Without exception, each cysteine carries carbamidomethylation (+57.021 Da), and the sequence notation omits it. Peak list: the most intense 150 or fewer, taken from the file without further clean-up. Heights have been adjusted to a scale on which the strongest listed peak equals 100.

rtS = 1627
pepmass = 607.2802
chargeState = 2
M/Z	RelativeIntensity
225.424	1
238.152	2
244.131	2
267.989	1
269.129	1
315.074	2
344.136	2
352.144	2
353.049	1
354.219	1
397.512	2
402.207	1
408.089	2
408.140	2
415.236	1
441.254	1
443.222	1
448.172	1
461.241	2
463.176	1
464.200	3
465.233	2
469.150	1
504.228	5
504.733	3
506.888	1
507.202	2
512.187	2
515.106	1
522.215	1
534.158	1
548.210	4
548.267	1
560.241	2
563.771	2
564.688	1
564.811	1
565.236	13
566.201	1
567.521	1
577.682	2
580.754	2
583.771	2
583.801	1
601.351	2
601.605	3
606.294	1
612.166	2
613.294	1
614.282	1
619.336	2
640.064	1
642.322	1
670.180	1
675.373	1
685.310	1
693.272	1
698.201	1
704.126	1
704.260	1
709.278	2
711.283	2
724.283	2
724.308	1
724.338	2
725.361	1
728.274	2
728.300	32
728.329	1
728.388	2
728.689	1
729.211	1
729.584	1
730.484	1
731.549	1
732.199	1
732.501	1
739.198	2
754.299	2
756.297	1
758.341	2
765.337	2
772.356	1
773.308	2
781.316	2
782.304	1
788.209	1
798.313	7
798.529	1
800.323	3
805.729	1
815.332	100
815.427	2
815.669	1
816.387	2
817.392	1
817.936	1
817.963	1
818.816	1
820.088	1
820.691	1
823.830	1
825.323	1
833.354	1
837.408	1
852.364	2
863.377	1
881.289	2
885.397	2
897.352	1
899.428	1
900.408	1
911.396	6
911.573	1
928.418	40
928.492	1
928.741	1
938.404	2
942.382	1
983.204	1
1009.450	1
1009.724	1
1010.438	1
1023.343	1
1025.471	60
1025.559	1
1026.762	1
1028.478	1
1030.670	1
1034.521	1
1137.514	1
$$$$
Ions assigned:
464.200	y(3)
565.236	y(4)
728.300	y(5)
815.332	y(6)
928.418	y(7)
1025.471	y(8)
563.771	y(9)++
548.210	y(4)-NH3
711.283	y(5)-NH3
798.313	y(6)-NH3
911.396	y(7)-NH3
504.228	y(8)-H2O++
461.241	internal PLSY
465.233	internal LSYT
504.733	y(8)-H2O++ 13C
Peptide: STPLSYTCER
Match confidence: confident
Could also be: none close
Modified residues: only the fixed ones | Molecular formula: C50H80N14O19S | Calculated mass: 1212.5445 Da | Error: +1.1 ppm | Backbone bonds with an ion: 7 of 9 | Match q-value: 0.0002 | Precursor neutral mass: 1212.546 Da

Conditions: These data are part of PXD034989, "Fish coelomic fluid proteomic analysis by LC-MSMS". Proteins were cut into peptides with trypsin. What were the spectra measured on? timsTOF Pro.